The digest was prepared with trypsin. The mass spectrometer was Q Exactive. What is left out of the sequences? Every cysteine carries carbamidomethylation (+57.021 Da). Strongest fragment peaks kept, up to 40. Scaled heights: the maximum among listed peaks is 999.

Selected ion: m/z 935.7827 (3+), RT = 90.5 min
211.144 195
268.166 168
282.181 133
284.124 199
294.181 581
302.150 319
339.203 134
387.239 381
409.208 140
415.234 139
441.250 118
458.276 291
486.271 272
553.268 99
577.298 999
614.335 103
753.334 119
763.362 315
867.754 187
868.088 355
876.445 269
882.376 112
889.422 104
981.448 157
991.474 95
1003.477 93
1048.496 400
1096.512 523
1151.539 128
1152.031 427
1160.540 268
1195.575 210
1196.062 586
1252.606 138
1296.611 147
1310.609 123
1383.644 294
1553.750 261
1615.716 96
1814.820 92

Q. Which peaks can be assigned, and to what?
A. {"internal PL": 211.144, "internal GPL": 268.166, "internal PLA": 282.181, "internal GEP": 284.124, "y2": 294.181, "b3": 302.150, "internal GPLA": 339.203, "a4": 387.239, "y3": 409.208, "b4": 415.234, "a5": 458.276, "b5": 486.271, "y5": 577.298, "b6": 614.335, "y7": 763.362, "y25^3": 867.754, "y25^3 M+1": 868.088, "y8": 876.445, "y17^2": 889.422, "y9": 991.474, "y19^2": 1003.477, "y10": 1048.496, "y21^2": 1096.512, "y22-H2O^2": 1151.539, "y22-NH3^2": 1152.031, "y22^2": 1160.540, "y23^2": 1196.062, "b12": 1252.606, "y12": 1296.611, "y13": 1383.644, "y15": 1553.750}

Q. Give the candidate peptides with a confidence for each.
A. {"FGPLAQGEVESHGLSTFGDLGEPADFK": "99%"}